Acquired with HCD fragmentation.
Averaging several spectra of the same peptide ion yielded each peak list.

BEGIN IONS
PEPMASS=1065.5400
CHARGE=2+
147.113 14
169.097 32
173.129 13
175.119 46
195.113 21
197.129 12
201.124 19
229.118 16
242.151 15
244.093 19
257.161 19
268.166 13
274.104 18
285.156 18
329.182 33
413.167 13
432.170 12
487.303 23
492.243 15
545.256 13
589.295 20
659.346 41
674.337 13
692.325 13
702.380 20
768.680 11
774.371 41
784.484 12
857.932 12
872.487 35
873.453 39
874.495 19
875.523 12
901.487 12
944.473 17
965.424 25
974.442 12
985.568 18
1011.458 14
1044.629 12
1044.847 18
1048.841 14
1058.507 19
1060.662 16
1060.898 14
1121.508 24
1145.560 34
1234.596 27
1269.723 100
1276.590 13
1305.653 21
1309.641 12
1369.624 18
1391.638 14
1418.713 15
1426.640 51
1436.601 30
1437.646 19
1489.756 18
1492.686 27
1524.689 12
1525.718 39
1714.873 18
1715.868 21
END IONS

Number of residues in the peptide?
It contains 21 residues.

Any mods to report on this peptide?
Nope.

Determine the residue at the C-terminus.
Arginine (R).

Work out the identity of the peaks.
a2 at 173.129; y1 at 175.119; b2 at 201.124; b4 at 329.182; y5 at 674.337; y16++ at 857.932; y8 at 974.442; y9 at 1121.508; y10 at 1234.596; y11 at 1305.653; y12 at 1418.713; y13 at 1489.756; y16 at 1714.873; y16 isotope at 1715.868

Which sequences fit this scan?
LSAGSPGAALALFQGDNWQAR
How sure: confident, 99%

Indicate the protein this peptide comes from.
DNA polymerase III subunit delta' (holB, P28631), residues 193 to 213.

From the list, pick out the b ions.
b2 and b4.

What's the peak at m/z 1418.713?
The ion observed at m/z 1418.713 is y12. It represents the last 12 residues (LALFQGDNWQAR), charge 1+.